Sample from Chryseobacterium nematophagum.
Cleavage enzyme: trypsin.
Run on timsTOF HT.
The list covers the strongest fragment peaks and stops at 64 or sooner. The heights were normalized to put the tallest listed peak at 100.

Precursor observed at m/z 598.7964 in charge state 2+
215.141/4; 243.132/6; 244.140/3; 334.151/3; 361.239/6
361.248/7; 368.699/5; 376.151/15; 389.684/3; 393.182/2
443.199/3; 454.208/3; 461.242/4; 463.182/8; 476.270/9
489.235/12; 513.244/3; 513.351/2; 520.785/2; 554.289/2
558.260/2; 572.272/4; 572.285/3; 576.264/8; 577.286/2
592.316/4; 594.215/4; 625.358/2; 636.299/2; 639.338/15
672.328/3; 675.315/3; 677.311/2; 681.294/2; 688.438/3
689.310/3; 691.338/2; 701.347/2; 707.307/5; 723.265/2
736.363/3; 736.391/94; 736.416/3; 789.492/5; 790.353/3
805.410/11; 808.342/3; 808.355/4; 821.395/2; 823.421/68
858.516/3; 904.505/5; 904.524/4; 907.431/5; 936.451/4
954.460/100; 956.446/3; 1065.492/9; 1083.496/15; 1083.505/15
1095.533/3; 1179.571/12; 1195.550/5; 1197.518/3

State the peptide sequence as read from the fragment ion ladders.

The precursor is at m/z 598.7964, its charge is 2+, and its neutral mass is 1195.578 Da.

y series (read from the C-terminus; start 19.018, water plus a proton):
y? 361.248: +342.230 = unidentified residues
y? 476.270: +115.022 = D
y? 639.338: +163.068 = Y
y? 736.391: +97.053 = P
y? 823.421: +87.030 = S
y? 954.460: +131.039 = M
y? 1083.505: +129.045 = E
MH+ exceeds the last y ion by 113.08, corresponding to L/I

The b ladder begins at 1.007 (a proton) and is read from the N-terminus:
b2 243.132: +242.125 = possibly E + L/I, or K + N
b? 558.260: +315.128 = possibly E + W

The steps fix LEMSPYD{342.230}, where a mass stands for residues that they leave open. Read L as L or I.

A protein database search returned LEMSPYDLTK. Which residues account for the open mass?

342.230: LTK, 342.227 by calculation
Total: 1195.579 Da calculated, 1195.578 Da from the precursor.

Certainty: secure
Matched peaks: a2 at 215.141, b2 at 243.132, y3 at 361.248, y6++ at 368.699, PYD internal at 376.151, b4-H2O at 443.199, SPYD internal at 463.182, y4 at 476.270, PYDL internal at 489.235, b5 at 558.260, y5 at 639.338, y6 at 736.391, y7-H2O at 805.410, y7 at 823.421, y8-H2O at 936.451, y8 at 954.460, y9-H2O at 1065.492, y9 at 1083.505